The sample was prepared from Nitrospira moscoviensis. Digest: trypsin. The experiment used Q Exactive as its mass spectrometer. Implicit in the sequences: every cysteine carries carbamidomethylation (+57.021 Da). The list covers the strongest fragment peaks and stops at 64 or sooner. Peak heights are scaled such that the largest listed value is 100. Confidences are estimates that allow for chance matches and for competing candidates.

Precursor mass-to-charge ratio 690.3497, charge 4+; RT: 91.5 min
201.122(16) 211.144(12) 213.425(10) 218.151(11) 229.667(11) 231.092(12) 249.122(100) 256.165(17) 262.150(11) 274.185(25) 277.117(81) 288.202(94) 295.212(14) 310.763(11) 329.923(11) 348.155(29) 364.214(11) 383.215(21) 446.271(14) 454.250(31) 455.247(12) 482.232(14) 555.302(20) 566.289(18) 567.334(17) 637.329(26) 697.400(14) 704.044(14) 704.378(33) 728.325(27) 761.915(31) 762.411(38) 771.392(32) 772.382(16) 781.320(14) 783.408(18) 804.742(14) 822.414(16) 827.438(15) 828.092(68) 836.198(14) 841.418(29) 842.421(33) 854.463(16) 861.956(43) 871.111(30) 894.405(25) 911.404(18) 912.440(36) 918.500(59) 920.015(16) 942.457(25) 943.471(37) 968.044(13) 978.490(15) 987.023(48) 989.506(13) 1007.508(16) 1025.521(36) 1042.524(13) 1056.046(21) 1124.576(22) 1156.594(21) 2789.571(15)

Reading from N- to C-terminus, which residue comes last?
That is arginine (R).

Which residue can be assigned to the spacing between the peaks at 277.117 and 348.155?
Taking the difference yields 71.038, in agreement with alanine (A), residue mass 71.037.

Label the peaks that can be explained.
383.215 -> y3 +HAR, 454.250 -> y4 +A, 567.334 -> y5 +L, 783.408 -> y7 +SE, 912.440 -> y8 +E, 1025.521 -> y9 +I, 761.915 -> y13^2, 861.956 -> y15^2 +AE, 918.500 -> y16^2 +L, 987.023 -> y17^2 +H, 704.044 -> y18^3 +H, 1156.594 -> y20^2 +SD, 771.392 -> y20^3, 828.092 -> y22^3 +AV, 871.111 -> y23^3 +E, 277.117 -> b2 +FE, 348.155 -> b3 +A, 1007.508 -> y9-H2O, 249.122 -> a2, 704.378 -> y18^3+i, 762.411 -> y13^2+i

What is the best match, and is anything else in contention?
{"FEAVSDHHLAEIRDIIESELAHAR": "99%"}

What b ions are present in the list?
b2 and b3.

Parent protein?
Bifunctional Phosphomannomutase/phosphoglucomutase (manB, A0A0K2GFY5), residues 438 to 461.